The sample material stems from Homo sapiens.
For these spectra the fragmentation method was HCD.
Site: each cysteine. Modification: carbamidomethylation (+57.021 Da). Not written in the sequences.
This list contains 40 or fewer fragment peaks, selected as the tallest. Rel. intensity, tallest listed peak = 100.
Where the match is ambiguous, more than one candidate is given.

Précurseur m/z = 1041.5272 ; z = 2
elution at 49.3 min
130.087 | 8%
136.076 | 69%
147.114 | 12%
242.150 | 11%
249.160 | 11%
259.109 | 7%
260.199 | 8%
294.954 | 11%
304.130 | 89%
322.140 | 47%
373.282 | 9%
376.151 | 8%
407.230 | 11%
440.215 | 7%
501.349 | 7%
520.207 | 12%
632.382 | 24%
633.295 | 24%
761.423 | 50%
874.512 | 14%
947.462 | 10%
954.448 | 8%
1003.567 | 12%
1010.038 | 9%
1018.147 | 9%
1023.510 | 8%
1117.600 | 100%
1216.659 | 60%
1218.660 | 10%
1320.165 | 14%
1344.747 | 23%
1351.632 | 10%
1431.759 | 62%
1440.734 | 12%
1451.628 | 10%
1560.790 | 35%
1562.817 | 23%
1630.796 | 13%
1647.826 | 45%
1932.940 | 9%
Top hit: GTYLSESQVNEIEMQLLK
Match confidence: high, 99%
Theoretical neutral mass: 2081.0351 Da | Mass error: +2.3 ppm | Organism: Homo sapiens | Order not shown by the fragments: G1-Y3, S7-Q8
Fragment matches: 130.087 [y1-17]; 136.076 [Imm-Y]; 147.114 [y1]; 242.150 [QL internal]; 260.199 [y2]; 304.130 [b3-18]; 322.140 [b3]; 373.282 [y3]; 501.349 [y4]; 632.382 [y5]; 633.295 [b6-18]; 761.423 [y6]; 874.512 [y7]; 947.462 [b9-18]; 1003.567 [y8]; 1117.600 [y9]; 1216.659 [y10]; 1431.759 [y12]; 1560.790 [y13]; 1630.796 [y14-17]; 1647.826 [y14]